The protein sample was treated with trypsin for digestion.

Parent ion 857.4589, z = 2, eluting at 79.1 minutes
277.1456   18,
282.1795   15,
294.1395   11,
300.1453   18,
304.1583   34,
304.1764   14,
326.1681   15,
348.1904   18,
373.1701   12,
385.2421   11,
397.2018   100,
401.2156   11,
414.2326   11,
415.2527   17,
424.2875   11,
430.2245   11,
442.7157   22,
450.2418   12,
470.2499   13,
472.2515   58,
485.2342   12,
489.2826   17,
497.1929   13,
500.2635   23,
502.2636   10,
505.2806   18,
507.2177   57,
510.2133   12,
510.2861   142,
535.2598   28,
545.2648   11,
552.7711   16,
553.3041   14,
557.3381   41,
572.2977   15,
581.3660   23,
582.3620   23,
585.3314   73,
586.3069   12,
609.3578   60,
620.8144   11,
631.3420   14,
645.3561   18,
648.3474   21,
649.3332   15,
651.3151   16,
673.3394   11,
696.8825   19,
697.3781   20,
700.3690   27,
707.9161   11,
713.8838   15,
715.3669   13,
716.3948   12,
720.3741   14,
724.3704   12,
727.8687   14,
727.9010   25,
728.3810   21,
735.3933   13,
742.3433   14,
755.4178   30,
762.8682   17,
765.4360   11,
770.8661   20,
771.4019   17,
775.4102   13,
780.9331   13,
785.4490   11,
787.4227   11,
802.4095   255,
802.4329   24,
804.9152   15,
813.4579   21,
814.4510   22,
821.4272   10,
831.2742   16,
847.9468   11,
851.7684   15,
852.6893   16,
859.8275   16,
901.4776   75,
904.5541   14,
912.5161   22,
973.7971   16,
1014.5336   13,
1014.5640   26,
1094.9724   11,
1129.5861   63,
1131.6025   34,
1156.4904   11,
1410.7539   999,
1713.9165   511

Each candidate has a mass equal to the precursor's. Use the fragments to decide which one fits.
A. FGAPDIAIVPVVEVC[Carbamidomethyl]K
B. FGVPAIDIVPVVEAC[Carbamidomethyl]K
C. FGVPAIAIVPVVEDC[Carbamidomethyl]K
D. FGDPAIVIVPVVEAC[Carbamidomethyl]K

B = FGVPAIDIVPVVEAC[Carbamidomethyl]K.

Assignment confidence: confident, 99%
Peak identities:
internal PAI 282.1795
b4 401.2156
b5 472.2515
y4 507.2177
internal PAIDI 510.2861
a6 557.3381
b6 585.3314
internal PAIDIV 609.3578
y12-H2O^2 648.3474
y13-H2O^2 696.8825
y13-NH3^2 697.3781
b7 700.3690
y14^2 755.4178
y15-NH3^2 775.4102
a8 785.4490
y7 802.4095
b8 813.4579
y8 901.4776
b9 912.5161
y9 1014.5640
y10 1129.5861
y13 1410.7539
precursor 1713.9165